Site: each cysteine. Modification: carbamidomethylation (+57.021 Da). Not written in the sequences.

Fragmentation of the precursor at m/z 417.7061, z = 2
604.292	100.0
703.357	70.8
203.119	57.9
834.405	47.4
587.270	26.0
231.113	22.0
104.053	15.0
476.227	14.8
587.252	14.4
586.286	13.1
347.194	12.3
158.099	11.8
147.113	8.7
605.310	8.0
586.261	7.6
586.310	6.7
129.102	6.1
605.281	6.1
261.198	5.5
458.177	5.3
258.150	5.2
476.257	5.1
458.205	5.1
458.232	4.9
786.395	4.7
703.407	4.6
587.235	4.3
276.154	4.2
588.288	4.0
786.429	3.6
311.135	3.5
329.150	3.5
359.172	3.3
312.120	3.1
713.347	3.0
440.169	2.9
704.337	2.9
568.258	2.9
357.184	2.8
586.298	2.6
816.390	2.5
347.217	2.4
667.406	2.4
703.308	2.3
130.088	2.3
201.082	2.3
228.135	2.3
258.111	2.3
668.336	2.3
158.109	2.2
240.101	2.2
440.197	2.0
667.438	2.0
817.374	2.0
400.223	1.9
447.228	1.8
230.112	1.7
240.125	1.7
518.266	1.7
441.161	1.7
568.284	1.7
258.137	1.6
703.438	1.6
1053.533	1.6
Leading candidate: MVQEAEK, high, 99%
Formula: C34H59N9O13S | Explained intensity: 63% | Backbone bonds with an ion: 6 of 6 | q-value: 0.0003 | Measured neutral mass: 833.398 Da | Order taken from the database: none
Ion assignments:
604.292	100.0 "y5"
703.357	70.8 "y6"
203.119	57.9 "a2"
834.405	47.4 "?"
587.270	26.0 "y5-NH3"
231.113	22.0 "b2"
104.053	15.0 "Imm-M"
476.227	14.8 "y4"
587.252	14.4 "?"
586.286	13.1 "y5-H2O"
347.194	12.3 "y3"
158.099	11.8 "?"
147.113	8.7 "y1"
605.310	8.0 "?"
586.261	7.6 "?"
586.310	6.7 "?"
129.102	6.1 "y1-H2O"
605.281	6.1 "?"
261.198	5.5 "?"
458.177	5.3 "?"
258.150	5.2 "?"
476.257	5.1 "?"
458.205	5.1 "?"
458.232	4.9 "y4-H2O"
786.395	4.7 "?"
703.407	4.6 "?"
587.235	4.3 "?"
276.154	4.2 "y2"
588.288	4.0 "?"
786.429	3.6 "?"
311.135	3.5 "?"
329.150	3.5 "?"
359.172	3.3 "b3"
312.120	3.1 "?"
713.347	3.0 "?"
440.169	2.9 "?"
704.337	2.9 "?"
568.258	2.9 "?"
357.184	2.8 "?"
586.298	2.6 "?"
816.390	2.5 "?"
347.217	2.4 "?"
667.406	2.4 "?"
703.308	2.3 "?"
130.088	2.3 "y1-NH3"
201.082	2.3 "?"
228.135	2.3 "int(VQ)"
258.111	2.3 "?"
668.336	2.3 "?"
158.109	2.2 "?"
240.101	2.2 "?"
440.197	2.0 "?"
667.438	2.0 "?"
817.374	2.0 "?"
400.223	1.9 "?"
447.228	1.8 "?"
230.112	1.7 "y4-NH3²⁺"
240.125	1.7 "?"
518.266	1.7 "?"
441.161	1.7 "?"
568.284	1.7 "?"
258.137	1.6 "?"
703.438	1.6 "?"
1053.533	1.6 "?"

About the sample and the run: The sample was taken from Homo sapiens. The study asks how the EZH2 inhibitor tazemetostat (EPZ-6438) changes the proteome of BAP1- and CDKN2A-proficient pleural mesothelioma cells grown as spheroids, and the cargo of their extracellular vesicles. Spheroids were cultured for 72 h with or without 10 µM EPZ-6438, and cell lysates and vesicles isolated by tangential flow filtration were compared by label-free proteomics. Sample details: strain: MSTO-211H; health: malignant pleural mesothelioma; material: spheroid cell lysate; treatment: untreated control; time: 72 h; setting: multicellular spheroids; method: micro-LC C18, TripleTOF 5600+, positive mode. Digestion enzyme: trypsin.